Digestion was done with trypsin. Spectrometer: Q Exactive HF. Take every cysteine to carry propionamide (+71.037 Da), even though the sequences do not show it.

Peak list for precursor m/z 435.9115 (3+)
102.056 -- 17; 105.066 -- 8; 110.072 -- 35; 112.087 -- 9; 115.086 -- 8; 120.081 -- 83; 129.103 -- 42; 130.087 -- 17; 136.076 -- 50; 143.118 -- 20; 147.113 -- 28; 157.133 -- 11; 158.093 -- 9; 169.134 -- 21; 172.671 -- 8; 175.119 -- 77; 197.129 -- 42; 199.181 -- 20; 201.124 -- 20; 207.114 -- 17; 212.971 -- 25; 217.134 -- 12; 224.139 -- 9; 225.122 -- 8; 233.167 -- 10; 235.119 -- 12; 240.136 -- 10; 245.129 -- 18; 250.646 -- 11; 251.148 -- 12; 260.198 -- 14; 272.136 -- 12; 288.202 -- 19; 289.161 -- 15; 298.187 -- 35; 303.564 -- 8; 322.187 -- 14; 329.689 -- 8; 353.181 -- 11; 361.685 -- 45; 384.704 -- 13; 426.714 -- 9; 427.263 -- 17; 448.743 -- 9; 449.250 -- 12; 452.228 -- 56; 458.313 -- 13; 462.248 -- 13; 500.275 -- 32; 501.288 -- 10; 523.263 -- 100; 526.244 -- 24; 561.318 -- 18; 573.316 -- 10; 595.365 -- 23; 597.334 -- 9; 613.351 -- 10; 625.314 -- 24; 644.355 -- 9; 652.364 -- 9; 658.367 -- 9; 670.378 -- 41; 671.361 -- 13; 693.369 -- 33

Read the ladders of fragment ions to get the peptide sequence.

Given a precursor m/z of 435.9115 and a charge of 3+, the neutral mass equals 1304.713 Da.

Reading the y ions from the C-terminus, with water plus a proton (19.018) as the start:
y1 175.119: +156.101 = R
y2 289.161: +114.042 = N
y3 452.228: +163.067 = Y
y4 523.263: +71.035 = A
y6 693.369: +170.106 = a gap, perhaps A + V, or G + L/I
Last y ion to MH+: 612.35 = residues left unassigned

b ions, from the N-terminus, starting at a proton (1.007):
b ion 500.275: +499.268 = residues left unassigned
b ion 613.351: +113.076 = L/I
b ion 670.378: +57.027 = G

From b 670.378, y 523.263 and the neutral mass: 113.09 = L/I

Together the steps give (499.268 Da)LGLAYNR, with each open stretch written as its mass. L = Leu or Ile.

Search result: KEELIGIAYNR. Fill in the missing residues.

Gap 499.268 -> KEEL (499.264)
The whole peptide comes to 1304.709 Da, against 1304.713 measured.

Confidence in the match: near certain, 99%
Ions assigned:
* 102.06 = E immonium
* 112.09 = R-NH3 immonium
* 136.08 = Y immonium
* 158.09 = y1-NH3
* 175.12 = y1
* 240.14 = b2-H2O
* 272.14 = y2-NH3
* 289.16 = y2
* 452.23 = y3
* 500.28 = b4
* 523.26 = y4
* 613.35 = b5
* 652.36 = b6-H2O
* 670.38 = b6
* 693.37 = y6